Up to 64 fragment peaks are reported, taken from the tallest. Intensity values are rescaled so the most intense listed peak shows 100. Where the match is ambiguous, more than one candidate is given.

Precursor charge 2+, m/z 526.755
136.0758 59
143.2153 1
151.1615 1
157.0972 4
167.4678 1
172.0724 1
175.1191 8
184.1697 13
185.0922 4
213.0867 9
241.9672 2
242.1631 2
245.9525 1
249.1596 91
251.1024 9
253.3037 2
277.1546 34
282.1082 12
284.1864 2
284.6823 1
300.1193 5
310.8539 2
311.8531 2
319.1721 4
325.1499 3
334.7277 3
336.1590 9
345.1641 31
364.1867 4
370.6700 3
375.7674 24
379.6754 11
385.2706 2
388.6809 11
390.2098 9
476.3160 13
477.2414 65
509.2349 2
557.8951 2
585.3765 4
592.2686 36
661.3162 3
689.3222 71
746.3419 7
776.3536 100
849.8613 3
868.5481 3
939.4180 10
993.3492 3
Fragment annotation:
imm. Y 136.0758
internal SP-CO 157.0972
y1 175.1191
internal SP 185.0922
internal PD 213.0867
a2 249.1596
internal YS 251.1024
b2 277.1546
internal SPD-H2O 282.1082
internal SPD 300.1193
y3 319.1721
y7-H2O²⁺ 336.1590
y7²⁺ 345.1641
b3 364.1867
y8-H2O²⁺ 379.6754
y8²⁺ 388.6809
y4 390.2098
y5 477.2414
y6 592.2686
y7 689.3222
y8 776.3536
y9 939.4180
Best hit: LYSPDSASGR (prob. 0.99)
Calculated monoisotopic mass: 1051.4934 Da; Explained intensity: 85%; Bonds covered: 8 of 9; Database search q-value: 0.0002; Protein: IMP dehydrogenase (THSYN_23450, A0A2K8UDF0); Protein positions: 851-860; Taxon: Candidatus Thiodictyon; Order taken from the database: S8-G9

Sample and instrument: This one is from Candidatus Thiodictyon syntrophicum str. Cad16. Purple sulfur bacterium str. Cad16T cultures were incubated in dialysis bags in the Lake Cadagno chemocline for three months. Samples were taken during day (light) and night (dark) to compare the proteome by label-free quantitative proteomics. Cell pellets lysed in sodium deoxycholate, sonicated, digested with iST kit; nanoLC C18 column, Q Exactive DDA, label-free quantification with MaxQuant. Recorded for this sample: strain: Cad16T; genome: GCA_002813775.1; material: cells from in situ dialysis bag culture; medium: autotrophic Pfennig's medium II; setting: Lake Cadagno chemocline, in situ. The enzyme used for digestion was trypsin. Mass spectrometer Q Exactive, fragmentation HCD.